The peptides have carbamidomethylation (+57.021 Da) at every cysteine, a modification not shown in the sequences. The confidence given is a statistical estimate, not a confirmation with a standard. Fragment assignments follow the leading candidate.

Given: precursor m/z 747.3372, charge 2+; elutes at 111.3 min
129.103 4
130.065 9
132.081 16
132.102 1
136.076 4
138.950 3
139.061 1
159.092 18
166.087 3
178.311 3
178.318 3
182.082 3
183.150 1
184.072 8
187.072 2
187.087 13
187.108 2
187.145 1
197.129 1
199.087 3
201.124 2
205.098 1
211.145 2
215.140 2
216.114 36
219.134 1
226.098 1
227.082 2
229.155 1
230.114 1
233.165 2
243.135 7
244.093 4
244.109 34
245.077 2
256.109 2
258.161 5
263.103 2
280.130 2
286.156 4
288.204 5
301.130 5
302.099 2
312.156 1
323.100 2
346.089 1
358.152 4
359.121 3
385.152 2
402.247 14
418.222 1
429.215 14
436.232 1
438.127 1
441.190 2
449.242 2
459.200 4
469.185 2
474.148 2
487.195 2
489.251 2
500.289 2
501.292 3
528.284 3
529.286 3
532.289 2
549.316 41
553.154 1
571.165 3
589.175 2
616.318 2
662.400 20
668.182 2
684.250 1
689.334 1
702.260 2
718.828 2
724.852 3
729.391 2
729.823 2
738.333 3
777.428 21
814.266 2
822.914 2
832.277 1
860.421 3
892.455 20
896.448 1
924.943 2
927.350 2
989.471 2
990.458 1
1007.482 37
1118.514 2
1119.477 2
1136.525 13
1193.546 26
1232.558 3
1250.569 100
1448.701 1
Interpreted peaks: 132.102 (y1), 159.092 (imm(W)), 187.072 (internal GE), 216.114 (a2), 226.098 (b2-18), 244.093 (internal GGE), 244.109 (b2), 245.077 (internal ED), 288.204 (y2), 301.130 (b3), 302.099 (internal GED), 346.089 (internal DDD), 358.152 (b4), 359.121 (internal GGED), 402.247 (y3), 418.222 (internal FNR), 459.200 (a5), 469.185 (b5-18), 487.195 (b5), 532.289 (y4-17), 549.316 (y4), 662.400 (y5), 718.828 (y12^2), 738.333 (parent-18^2), 777.428 (y6), 814.266 (b8-18), 832.277 (b8), 892.455 (y7), 927.350 (b9-18), 989.471 (y8-18), 990.458 (y8-17), 1007.482 (y8), 1118.514 (y9-18), 1136.525 (y9), 1193.546 (y10), 1232.558 (y11-18), 1250.569 (y11)
Match: GWGGEDDDIFNRL
Estimated confidence: 0.90
Also possible: GWGGEDDDIFNRI - 0.05
Leucine and isoleucine cannot be told apart here.
Intensity explained: 70%; Backbone bonds with an ion: 12 of 12; Measured neutral mass: 1492.660 Da; Order taken from the database: none

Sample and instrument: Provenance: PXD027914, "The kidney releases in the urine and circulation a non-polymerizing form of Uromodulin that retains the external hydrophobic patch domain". organism=Homo sapiens. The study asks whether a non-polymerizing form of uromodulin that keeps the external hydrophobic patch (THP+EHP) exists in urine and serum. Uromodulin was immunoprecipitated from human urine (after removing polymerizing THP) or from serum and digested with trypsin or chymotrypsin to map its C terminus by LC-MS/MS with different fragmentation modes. Proteins were digested with chymotrypsin. Fragmentation: HCD.